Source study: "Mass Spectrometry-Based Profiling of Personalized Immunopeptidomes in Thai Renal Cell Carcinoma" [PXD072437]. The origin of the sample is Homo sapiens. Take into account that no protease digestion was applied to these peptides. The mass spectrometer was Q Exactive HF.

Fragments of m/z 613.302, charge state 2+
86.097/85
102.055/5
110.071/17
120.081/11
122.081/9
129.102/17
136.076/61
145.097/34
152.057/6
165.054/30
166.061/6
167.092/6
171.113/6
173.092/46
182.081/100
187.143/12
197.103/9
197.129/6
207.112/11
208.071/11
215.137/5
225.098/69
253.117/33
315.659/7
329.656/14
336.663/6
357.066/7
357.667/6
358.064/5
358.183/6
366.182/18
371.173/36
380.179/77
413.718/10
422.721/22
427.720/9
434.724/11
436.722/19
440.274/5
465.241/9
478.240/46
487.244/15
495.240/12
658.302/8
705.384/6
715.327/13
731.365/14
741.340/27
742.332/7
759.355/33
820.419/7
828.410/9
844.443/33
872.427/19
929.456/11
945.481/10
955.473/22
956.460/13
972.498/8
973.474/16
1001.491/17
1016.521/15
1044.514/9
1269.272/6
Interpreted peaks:
ion	m/z
immonium L/I	86.097
immonium H	110.071
immonium Y	136.076
internal TA-CO	145.097
internal TA	173.092
y1	182.081
internal TI-CO	187.143
a2	197.103
internal TI-H2O	197.129
internal TI	215.137
b2	225.098
y2	253.117
b5²⁺	329.656
b6-H2O²⁺	371.173
b6²⁺	380.179
b7-H2O²⁺	427.720
b7²⁺	436.722
b8-H2O²⁺	478.240
b8²⁺	487.244
b4	495.240
b5	658.302
y6	731.365
b6-H2O	741.340
b6-NH3	742.332
b6	759.355
a7	844.443
b7	872.427
a8	945.481
b8-H2O	955.473
b8-NH3	956.460
b8	973.474
y8	1001.491
a9	1016.521
b9	1044.514
Assignment: SHNRYTITAY
Est. probability: 0.99
Chemical formula: C54H80N16O17
Intensity explained: 77%